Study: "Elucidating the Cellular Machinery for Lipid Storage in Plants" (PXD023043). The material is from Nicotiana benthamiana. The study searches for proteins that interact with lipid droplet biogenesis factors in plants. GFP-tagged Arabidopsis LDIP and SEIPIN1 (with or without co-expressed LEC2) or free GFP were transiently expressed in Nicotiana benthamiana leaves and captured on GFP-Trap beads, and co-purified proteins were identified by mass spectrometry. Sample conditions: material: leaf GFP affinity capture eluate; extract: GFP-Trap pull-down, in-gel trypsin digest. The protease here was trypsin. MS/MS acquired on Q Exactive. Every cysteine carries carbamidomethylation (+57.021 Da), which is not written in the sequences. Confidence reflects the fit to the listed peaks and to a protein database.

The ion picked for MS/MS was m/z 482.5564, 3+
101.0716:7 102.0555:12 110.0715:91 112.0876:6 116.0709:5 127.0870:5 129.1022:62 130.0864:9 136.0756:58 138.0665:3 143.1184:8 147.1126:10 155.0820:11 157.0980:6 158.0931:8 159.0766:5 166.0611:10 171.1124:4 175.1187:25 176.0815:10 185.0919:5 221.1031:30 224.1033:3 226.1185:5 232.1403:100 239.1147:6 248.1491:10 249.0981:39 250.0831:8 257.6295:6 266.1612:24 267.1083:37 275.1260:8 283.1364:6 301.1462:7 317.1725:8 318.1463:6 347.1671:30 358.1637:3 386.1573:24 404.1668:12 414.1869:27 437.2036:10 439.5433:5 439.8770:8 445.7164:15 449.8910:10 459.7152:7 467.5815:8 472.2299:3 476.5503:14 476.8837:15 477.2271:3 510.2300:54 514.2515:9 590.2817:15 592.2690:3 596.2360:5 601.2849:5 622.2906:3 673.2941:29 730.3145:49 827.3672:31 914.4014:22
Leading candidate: EHHKSPGYYDGR (confidence 0.99)
Formula: C63H88N20O20; Error: -0.7 ppm; Intensity explained: 76%; Bonds covered: 11 of 11; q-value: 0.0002; Source protein: Ribulose bisphosphate carboxylase small subunit, chloroplastic (rbcS, A0A0S4IJL0); Position in protein: 111-122
Peak identities:
175.1187,y1 +R
232.1403,y2 +G
347.1671,y3 +D
510.2300,y4 +Y
673.2941,y5 +Y
730.3145,y6 +G
827.3672,y7 +P
414.1869,y7^2
914.4014,y8 +S
590.2817,y10^2 +HK
439.5433,y11^3 +H
267.1083,b2 +EH
404.1668,b3 +H
158.0931,y1-NH3
249.0981,b2-H2O
386.1573,b3-H2O
514.2515,b4-H2O
257.6295,b4-H2O^2
601.2849,b5-H2O
301.1462,b5-H2O^2
459.7152,b8-H2O^2
102.0555,a1
239.1147,a2
476.5503,precursor-H2O^3
476.8837,precursor-NH3^3
127.0870,internal PG-CO
155.0820,internal PG
157.0980,internal SP-CO
185.0919,internal SP
266.1612,internal HK
275.1260,internal HH
318.1463,internal PGY
596.2360,internal PGYYD
110.0715,imm. H
112.0876,imm. R-NH3
136.0756,imm. Y
439.8770,y11^3 13C